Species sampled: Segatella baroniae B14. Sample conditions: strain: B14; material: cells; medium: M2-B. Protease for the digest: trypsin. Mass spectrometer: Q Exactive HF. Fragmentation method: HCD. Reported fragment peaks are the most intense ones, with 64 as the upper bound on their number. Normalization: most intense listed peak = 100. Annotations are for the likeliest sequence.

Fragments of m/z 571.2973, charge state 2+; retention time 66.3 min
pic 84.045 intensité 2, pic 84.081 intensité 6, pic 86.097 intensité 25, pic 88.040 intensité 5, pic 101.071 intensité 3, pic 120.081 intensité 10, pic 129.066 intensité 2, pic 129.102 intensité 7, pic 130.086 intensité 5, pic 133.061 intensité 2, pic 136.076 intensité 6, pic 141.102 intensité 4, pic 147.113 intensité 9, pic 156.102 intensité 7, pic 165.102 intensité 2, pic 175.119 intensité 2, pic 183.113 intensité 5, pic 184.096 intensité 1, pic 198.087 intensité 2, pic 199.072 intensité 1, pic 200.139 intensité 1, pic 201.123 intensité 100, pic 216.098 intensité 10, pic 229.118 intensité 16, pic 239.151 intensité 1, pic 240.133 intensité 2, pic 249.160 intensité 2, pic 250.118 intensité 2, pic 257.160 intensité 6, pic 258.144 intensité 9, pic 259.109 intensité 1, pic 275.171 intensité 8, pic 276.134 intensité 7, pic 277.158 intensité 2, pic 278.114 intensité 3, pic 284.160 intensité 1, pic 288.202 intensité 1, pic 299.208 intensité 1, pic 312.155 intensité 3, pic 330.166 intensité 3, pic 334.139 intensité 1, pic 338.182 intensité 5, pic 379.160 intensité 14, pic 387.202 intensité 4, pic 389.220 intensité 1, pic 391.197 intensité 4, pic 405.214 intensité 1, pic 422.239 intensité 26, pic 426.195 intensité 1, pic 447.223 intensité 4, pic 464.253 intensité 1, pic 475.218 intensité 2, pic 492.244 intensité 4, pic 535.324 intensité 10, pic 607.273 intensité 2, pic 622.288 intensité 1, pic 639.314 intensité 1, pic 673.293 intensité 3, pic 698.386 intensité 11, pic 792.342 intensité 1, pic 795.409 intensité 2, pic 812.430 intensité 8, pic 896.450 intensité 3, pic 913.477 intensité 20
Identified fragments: 147.113 [y1 +K]; 275.171 [y2 +Q]; 422.239 [y3 +F]; 535.324 [y4 +I]; 698.386 [y5 +Y]; 812.430 [y6 +N]; 913.477 [y7 +T]; 229.118 [b2 +DI]; 330.166 [b3 +T]; 607.273 [b5 +NY]; 129.102 [y1-H2O]; 130.086 [y1-NH3]; 257.160 [y2-H2O]; 258.144 [y2-NH3]; 405.214 [y3-NH3]; 795.409 [y6-NH3]; 896.450 [y7-NH3]; 312.155 [b3-H2O]; 426.195 [b4-H2O]; 88.040 [a1]; 201.123 [a2]; 198.087 [TN-H2O internal]; 216.098 [TN internal]; 250.118 [NY-CO internal]; 276.134 [FQ internal]; 278.114 [NY internal]; 379.160 [TNY internal]; 389.220 [IFQ internal]; 391.197 [NYI internal]; 492.244 [ITNY internal]; 84.045 [imm(Q-NH3)]; 84.081 [imm(K-NH3)]; 86.097 [imm(L/I)]; 101.071 [imm(Q)]; 120.081 [imm(F)]; 136.076 [imm(Y)]
What it could be: {"DITNYIFQK": 0.99}
Mods: none
Monoisotopic mass: 1140.5815 Da
Matched intensity: 85%
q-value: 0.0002
Measured neutral mass: 1140.580 Da
Residues the ladder does not order: D1-I2